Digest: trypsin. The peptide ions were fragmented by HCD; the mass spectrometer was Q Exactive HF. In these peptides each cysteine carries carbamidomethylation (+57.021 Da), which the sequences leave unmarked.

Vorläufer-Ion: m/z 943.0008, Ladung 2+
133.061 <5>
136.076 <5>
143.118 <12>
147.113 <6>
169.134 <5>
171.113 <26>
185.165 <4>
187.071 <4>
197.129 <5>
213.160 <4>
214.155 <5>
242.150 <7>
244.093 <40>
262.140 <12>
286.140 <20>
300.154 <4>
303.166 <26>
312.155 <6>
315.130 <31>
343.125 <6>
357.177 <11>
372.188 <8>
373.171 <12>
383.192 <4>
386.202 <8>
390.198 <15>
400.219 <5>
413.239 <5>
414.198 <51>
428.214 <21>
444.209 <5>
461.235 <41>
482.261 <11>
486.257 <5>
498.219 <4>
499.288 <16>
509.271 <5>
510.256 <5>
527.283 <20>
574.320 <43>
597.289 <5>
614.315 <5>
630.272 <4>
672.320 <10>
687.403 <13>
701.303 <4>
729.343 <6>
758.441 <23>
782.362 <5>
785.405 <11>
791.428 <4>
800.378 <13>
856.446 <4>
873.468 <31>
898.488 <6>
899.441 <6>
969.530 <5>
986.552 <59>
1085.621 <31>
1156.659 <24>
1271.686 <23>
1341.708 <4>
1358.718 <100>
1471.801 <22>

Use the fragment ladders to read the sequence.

The 2+ precursor at m/z 943.0008 corresponds to a neutral mass of 1883.987 Da.

From a start of water plus a proton (19.018), the y ions read from the C-terminal end:
y1 147.113: +128.095 = K
y2 262.140: +115.027 = D
y3 390.198: +128.058 = Q
y4 461.235: +71.037 = A
y5 574.320: +113.085 = L/I
y6 687.403: +113.083 = L/I
y7 758.441: +71.038 = A
y8 873.468: +115.027 = D
y9 986.552: +113.084 = L/I
y10 1085.621: +99.069 = V
y11 1156.659: +71.038 = A
y12 1271.686: +115.027 = D
y13 1358.718: +87.032 = S
y14 1471.801: +113.083 = L/I
What remains between the final y ion and the whole peptide (MH+)? 413.19 = an unresolved gap

Start at 1.007 (a proton) and follow the b series from the N-terminus:
b2 171.113: +170.106 = possibly A + V, or G + L/I (order not shown)
b3 286.140: +115.027 = D
b4 414.198: +128.058 = Q
b5 527.283: +113.085 = L/I
b6 614.315: +87.032 = S
b7 729.343: +115.028 = D
b8 800.378: +71.035 = A
b9 899.441: +99.063 = V

These steps get as far as <170.106>DQLSDAVLDALLAQDK, leaving the gaps open. Each L may be isoleucine.

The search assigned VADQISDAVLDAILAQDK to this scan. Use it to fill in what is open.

The gap of 170.106 is VA, calculated 170.106.
Peptide mass: 1883.984 Da (calculated).

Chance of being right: 99%
Annotation: a2 (143.118) | y1 (147.113) | b2 (171.113) | VL-CO internal (185.165) | AD internal (187.071) | VL internal (213.160) | QI-CO internal (214.155) | QI internal (242.150) | DQ internal (244.093) | y2 (262.140) | b3 (286.140) | LDA internal (300.154) | ADQ internal (315.130) | DQI internal (357.177) | y3-H2O (372.188) | y3-NH3 (373.171) | a4 (386.202) | y3 (390.198) | LDAI internal (413.239) | b4 (414.198) | ADQI internal (428.214) | y4-NH3 (444.209) | y4 (461.235) | a5 (499.288) | b5-H2O (509.271) | b5-NH3 (510.256) | b5 (527.283) | y5 (574.320) | b6-NH3 (597.289) | b6 (614.315) | y6 (687.403) | b7 (729.343) | y7 (758.441) | b8-H2O (782.362) | y15-H2O²⁺ (791.428) | b8 (800.378) | y8-NH3 (856.446) | y8 (873.468) | b9 (899.441) | y9-NH3 (969.530) | y9 (986.552) | y10 (1085.621) | y11 (1156.659) | y12 (1271.686) | y13 (1358.718) | y14 (1471.801)